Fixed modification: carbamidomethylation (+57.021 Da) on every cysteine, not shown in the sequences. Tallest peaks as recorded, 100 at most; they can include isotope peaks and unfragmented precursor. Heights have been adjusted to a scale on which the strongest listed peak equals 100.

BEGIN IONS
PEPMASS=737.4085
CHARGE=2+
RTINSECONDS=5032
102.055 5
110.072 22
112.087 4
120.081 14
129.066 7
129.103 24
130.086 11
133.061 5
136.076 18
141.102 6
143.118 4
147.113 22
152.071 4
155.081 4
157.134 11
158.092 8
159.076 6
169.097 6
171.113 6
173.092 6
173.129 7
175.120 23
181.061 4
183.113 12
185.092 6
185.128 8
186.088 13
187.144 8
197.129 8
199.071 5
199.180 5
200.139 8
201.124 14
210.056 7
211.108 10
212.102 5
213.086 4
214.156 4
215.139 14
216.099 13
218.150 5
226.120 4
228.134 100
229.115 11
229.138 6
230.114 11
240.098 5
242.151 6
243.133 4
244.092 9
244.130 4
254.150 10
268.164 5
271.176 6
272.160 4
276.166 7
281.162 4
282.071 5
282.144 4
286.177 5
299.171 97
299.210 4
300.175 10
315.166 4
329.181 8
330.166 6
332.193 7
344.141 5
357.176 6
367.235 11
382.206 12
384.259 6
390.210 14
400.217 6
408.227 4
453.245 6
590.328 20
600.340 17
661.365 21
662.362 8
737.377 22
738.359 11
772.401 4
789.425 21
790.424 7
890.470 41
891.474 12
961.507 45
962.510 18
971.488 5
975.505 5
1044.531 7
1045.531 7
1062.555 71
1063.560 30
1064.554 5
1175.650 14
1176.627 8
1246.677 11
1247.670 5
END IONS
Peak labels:
mz,ion
175.120,y1 +R
276.166,y2 +T
390.210,y3 +N
590.328,y5 +SI
661.365,y6 +A
789.425,y7 +Q
890.470,y8 +T
961.507,y9 +A
1062.555,y10 +T
1175.650,y11 +L
1246.677,y12 +A
228.134,b2 +LN
299.171,b3 +A
158.092,y1-17
772.401,y7-17
211.108,b2-17
281.162,b3-18
282.144,b3-17
200.139,a2
271.176,a3
155.081,internal TA-18
157.134,internal AL-28
159.076,internal AS
173.092,internal TA
173.129,internal SI-28
183.113,internal SI-18
185.128,internal AL
186.088,internal NA
187.144,internal LT-28
197.129,internal LT-18
201.124,internal SI
212.102,internal TQ-18
215.139,internal LT
216.099,internal NT
230.114,internal TQ
254.150,internal ASI-18
268.164,internal ALT-18
272.160,internal ASI
286.177,internal ALT
315.166,internal SIN
329.181,internal INT
400.217,internal NALT
112.087,Imm-R-17
229.138,b2 M+1
300.175,b3 M+1
662.362,y6 M+1
790.424,y7 M+1
891.474,y8 M+1
962.510,y9 M+1
1063.560,y10 M+1
1064.554,y10 M+2
1247.670,y12 M+1
Suggested sequence: LNALTATQASINTR
How sure: very high
PTMs: none | Share of listed intensity explained: 68% | Backbone bonds with an ion: 11 of 13 | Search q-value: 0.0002 | Observed mass: 1472.802 Da | Stretches of unproven order: L1-N2, S10-I11

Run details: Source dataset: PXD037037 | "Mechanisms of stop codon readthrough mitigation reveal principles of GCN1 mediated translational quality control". Organisms in this study: Caenorhabditis elegans and Homo sapiens. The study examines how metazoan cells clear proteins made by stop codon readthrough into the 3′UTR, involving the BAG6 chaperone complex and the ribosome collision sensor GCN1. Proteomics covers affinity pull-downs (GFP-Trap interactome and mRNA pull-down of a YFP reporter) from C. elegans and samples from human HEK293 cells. The digest was prepared with trypsin. Instrument: Q Exactive HF, HCD.